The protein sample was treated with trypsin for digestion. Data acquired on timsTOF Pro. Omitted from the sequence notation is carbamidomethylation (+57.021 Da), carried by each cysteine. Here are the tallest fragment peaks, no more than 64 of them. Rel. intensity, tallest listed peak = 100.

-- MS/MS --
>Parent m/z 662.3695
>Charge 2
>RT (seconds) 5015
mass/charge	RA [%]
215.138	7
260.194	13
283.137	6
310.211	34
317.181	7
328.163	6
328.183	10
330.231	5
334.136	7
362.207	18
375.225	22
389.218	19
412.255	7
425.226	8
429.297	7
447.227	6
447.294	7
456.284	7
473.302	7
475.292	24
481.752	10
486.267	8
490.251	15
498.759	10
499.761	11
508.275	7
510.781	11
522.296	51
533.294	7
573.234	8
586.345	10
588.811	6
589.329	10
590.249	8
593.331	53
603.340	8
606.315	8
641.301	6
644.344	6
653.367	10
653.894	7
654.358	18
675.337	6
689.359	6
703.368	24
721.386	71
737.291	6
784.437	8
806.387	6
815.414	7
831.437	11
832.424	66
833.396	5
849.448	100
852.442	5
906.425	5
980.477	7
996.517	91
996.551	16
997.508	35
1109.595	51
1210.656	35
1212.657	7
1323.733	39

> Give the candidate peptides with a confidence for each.
* LTLFQQAFDLK (almost certain, 99%)

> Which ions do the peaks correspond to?
215.138 -> b2+, 260.194 -> y2+, 310.211 -> b3-H2O+, 328.163 -> int(QQA), 362.207 -> int(TLF), 375.225 -> y3+, 389.218 -> int(LFQ), 425.226 -> y7++, 447.294 -> a4+, 475.292 -> b4+, 490.251 -> y8-NH3++, 498.759 -> y8++, 522.296 -> y4+, 593.331 -> y5+, 603.340 -> b5+, 653.367 -> p-H2O++, 703.368 -> y6-H2O+, 721.386 -> y6+, 784.437 -> b7-H2O+, 831.437 -> y7-H2O+, 832.424 -> y7-NH3+, 849.448 -> y7+, 996.517 -> y8+, 1109.595 -> y9+, 1210.656 -> y10+, 1323.733 -> p+

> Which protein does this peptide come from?
Iron complex outermembrane recepter protein (SAMN05444388_101451, A0A1M5GK54), residues 718 to 728; it is shared, with other genes numbering 1.

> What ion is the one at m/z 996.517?
The annotation at m/z 996.517 is y8+, which stands for the last 8 residues (FQQAFDLK), charge 1+.